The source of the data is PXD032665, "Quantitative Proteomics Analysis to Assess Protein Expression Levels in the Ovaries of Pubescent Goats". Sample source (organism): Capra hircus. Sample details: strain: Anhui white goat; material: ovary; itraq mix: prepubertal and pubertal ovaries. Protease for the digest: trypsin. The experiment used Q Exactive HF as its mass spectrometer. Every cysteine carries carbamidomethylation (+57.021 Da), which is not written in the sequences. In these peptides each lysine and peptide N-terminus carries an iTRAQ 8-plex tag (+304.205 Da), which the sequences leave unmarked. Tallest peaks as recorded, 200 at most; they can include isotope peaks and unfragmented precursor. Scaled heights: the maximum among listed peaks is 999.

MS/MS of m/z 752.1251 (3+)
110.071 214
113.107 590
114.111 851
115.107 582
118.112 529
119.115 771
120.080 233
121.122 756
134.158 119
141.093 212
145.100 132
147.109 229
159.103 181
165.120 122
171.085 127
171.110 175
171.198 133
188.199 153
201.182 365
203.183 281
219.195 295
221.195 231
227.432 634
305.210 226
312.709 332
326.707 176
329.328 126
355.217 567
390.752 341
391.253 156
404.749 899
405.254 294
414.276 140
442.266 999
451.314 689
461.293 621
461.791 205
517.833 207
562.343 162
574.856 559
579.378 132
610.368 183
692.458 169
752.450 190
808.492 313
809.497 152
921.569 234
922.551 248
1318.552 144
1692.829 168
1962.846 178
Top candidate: HPIGVLLNAITELQK
Match confidence: 99%
Formula: C89[13C]14H176N26[15N]2O27 | Theoretical neutral mass: 2253.3670 Da | Mass error: -6.0 ppm | Protein: Protein MEMO1 (MEMO1, A0A452DSU6) | Position in protein: 247-261 | Precursor neutral mass: 2253.353 Da | Order not fixed by the main ion series: P2-I3, T11-E12
Identified fragments: immonium H = 110.071, reporter = 113.107, reporter = 114.111, reporter = 115.107, reporter = 118.112, reporter = 119.115, reporter = 121.122, whole tag = 305.210, b3++ = 326.707, b4++ = 355.217, b5++ = 404.749, b5++ isotope = 405.254, a1 = 414.276, b1 = 442.266, y1 = 451.314, b6++ = 461.293, b6++ isotope = 461.791, b7++ = 517.833, y2-NH3 = 562.343, b8++ = 574.856, y2 = 579.378, b9++ = 610.368, y3 = 692.458, b5 = 808.492, b5 isotope = 809.497, b6 = 921.569, y5 = 922.551